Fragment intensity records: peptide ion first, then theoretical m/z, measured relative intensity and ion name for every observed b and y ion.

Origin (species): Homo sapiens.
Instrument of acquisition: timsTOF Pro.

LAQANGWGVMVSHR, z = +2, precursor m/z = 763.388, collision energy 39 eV
399.210 = 68 [y3]
498.267 = 100 [b5]
498.278 = 65 [y4]
555.289 = 15 [b6]
629.319 = 28 [y5]
741.368 = 26 [b7]
785.409 = 71 [y7]
971.488 = 65 [y8]
1028.498 = 60 [b10]
1028.509 = 33 [y9]
1142.552 = 35 [y10]
1214.599 = 60 [b12]

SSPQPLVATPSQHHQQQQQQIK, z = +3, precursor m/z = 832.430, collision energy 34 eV
400.183 = 49 [b4]
583.307 = 48 [y9++]
610.320 = 28 [b6]
644.373 = 8 [y5]
709.388 = 36 [b7]
759.382 = 20 [y12++]
772.431 = 43 [y6]
780.425 = 49 [b8]
807.908 = 37 [y13++]
858.432 = 15 [y14++]
893.951 = 80 [y15++]
900.490 = 42 [y7]
943.485 = 100 [y16++]
1000.027 = 46 [y17++]
1028.548 = 11 [y8]
1048.553 = 35 [y18++]
1112.583 = 36 [y19++]
1161.109 = 34 [y20++]

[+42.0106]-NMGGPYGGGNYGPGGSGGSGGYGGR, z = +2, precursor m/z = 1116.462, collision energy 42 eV
288.101 = 14 [b2]
289.162 = 100 [y3]
345.123 = 52 [b3]
402.144 = 40 [b4]
452.225 = 24 [y4]
509.247 = 31 [y5]
566.268 = 78 [y6]
653.300 = 71 [y7]
662.260 = 83 [b6]
710.322 = 57 [y8]
719.282 = 57 [b7]
767.343 = 43 [y9]
776.303 = 29 [b8]
833.325 = 82 [b9]
854.375 = 74 [y10]
947.368 = 63 [b10]
968.418 = 49 [y12]
1065.471 = 41 [y13]
1110.431 = 45 [b11]
1122.492 = 59 [y14]
1167.452 = 54 [b12]
1321.527 = 11 [b14]
1570.663 = 67 [y19]

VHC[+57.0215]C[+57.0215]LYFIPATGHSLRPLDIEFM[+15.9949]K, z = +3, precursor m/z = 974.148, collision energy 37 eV
237.135 = 45 [b2]
397.165 = 25 [b3]
441.217 = 25 [y3]
557.196 = 47 [b4]
570.259 = 52 [y4]
670.280 = 47 [b5]
683.343 = 64 [y5]
751.395 = 52 [y12++]
830.430 = 64 [y14++]
833.343 = 19 [b6]
914.475 = 72 [y16++]
956.969 = 45 [b16++]
971.017 = 71 [y17++]
980.412 = 42 [b7]
1005.495 = 52 [b17++]
1008.507 = 21 [y8]
1044.551 = 42 [y18++]
1093.496 = 25 [b8]
1119.551 = 24 [b19++]
1126.083 = 24 [y19++]
1240.614 = 30 [b21++]
1262.640 = 51 [y21++]
1314.149 = 100 [b22++]
1342.655 = 64 [y22++]
1387.666 = 25 [b23++]

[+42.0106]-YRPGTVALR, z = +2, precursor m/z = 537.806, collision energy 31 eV
288.203 = 18 [y2]
359.240 = 19 [y3]
362.182 = 14 [b2]
458.309 = 4 [y4]
559.356 = 15 [y5]
616.378 = 20 [y6]
617.304 = 13 [b5]
713.430 = 100 [y7]
716.373 = 23 [b6]
787.410 = 37 [b7]
900.494 = 21 [b8]

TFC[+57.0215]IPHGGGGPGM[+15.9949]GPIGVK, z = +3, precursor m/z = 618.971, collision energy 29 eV
249.123 = 68 [b2]
303.203 = 13 [y3]
409.154 = 54 [b3]
436.239 = 72 [y9++]
513.340 = 100 [y5]
522.238 = 67 [b4]
570.361 = 46 [y6]
618.811 = 36 [y14++]
619.291 = 77 [b5]
667.338 = 86 [y15++]
717.396 = 45 [y7]
723.880 = 81 [y16++]
774.418 = 53 [y8]
803.895 = 89 [y17++]
813.371 = 11 [b7]
871.471 = 52 [y9]
877.429 = 44 [y18++]
927.414 = 25 [b9]
928.492 = 21 [y10]
1042.535 = 62 [y12]
1099.557 = 36 [y13]

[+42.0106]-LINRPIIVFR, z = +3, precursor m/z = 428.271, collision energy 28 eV
270.169 = 44 [b4++]
322.187 = 32 [y2]
372.742 = 48 [y6++]
421.256 = 16 [y3]
450.793 = 33 [y7++]
507.814 = 93 [y8++]
534.340 = 26 [y4]
539.330 = 25 [b4]
564.356 = 100 [y9++]
636.383 = 33 [b5]
647.424 = 39 [y5]
744.477 = 41 [y6]
749.467 = 28 [b6]

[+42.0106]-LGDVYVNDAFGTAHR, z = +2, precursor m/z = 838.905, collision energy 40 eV
328.150 = 83 [b3]
383.215 = 42 [y3]
427.219 = 98 [b4]
484.263 = 28 [y4]
541.284 = 63 [y5]
590.282 = 94 [b5]
688.353 = 50 [y6]
689.350 = 34 [b6]
759.390 = 53 [y7]
803.393 = 16 [b7]
874.417 = 40 [y8]
918.420 = 29 [b8]
988.460 = 100 [y9]
989.457 = 13 [b9]
1087.528 = 17 [y10]
1250.591 = 7 [y11]